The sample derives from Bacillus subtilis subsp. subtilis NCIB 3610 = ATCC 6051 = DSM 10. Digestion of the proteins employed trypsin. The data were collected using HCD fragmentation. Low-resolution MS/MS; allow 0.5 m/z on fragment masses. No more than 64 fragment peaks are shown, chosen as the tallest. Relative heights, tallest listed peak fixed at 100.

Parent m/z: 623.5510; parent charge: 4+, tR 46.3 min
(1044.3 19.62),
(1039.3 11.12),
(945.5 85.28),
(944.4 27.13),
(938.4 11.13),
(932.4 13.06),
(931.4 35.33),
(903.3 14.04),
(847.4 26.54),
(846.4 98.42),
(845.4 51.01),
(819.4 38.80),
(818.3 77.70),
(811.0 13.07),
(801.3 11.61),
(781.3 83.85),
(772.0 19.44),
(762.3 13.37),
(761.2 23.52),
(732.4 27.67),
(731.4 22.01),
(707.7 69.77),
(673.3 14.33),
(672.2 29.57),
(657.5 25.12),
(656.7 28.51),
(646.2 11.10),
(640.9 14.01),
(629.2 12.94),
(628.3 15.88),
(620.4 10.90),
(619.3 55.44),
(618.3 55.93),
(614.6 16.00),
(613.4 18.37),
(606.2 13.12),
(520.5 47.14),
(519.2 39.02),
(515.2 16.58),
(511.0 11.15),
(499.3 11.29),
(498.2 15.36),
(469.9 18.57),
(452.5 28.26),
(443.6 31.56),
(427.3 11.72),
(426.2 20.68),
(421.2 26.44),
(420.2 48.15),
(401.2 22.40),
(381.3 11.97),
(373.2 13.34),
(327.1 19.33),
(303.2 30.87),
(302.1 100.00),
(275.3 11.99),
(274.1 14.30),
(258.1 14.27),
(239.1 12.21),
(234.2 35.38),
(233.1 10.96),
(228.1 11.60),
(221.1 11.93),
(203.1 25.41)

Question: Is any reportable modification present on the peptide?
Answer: None.

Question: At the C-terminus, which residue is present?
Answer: Lysine, written K.

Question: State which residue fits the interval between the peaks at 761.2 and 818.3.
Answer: The interval measures 57.1 and matches glycine (G), residue mass 57.0.

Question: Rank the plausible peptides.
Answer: VREFGGDGLFTSWTHEPNWQK, secure

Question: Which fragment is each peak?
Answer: 228.1 -> a(2) | 239.1 -> b(2)-NH3 | 381.3 -> b(7)++ | 469.9 -> y(7)++ | 520.5 -> y(8)++ | 613.4 -> y(9)++ | 628.3 -> b(6)-H2O | 646.2 -> b(6) | 656.7 -> y(10)++ | 672.2 -> y(5) | 673.3 -> y(5) iso1 | 707.7 -> y(11)++ | 761.2 -> b(7) | 762.3 -> b(7) iso1 | 781.3 -> y(12)++ | 801.3 -> y(6) | 818.3 -> b(8) | 819.4 -> b(8) iso1 | 846.4 -> b(15)++ | 931.4 -> b(9) | 932.4 -> b(9) iso1 | 938.4 -> y(7) | 1039.3 -> y(8)

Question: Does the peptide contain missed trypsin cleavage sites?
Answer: Yes; the enzyme missed 1, after R2.

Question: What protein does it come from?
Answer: Bifunctional cytochrome P450/NADPH--P450 reductase 2 (cypB, O08336), residues 80 to 100.

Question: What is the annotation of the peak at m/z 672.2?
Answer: m/z 672.2 is labelled y(5), which refers to the last 5 residues (PNWQK), charge 1+.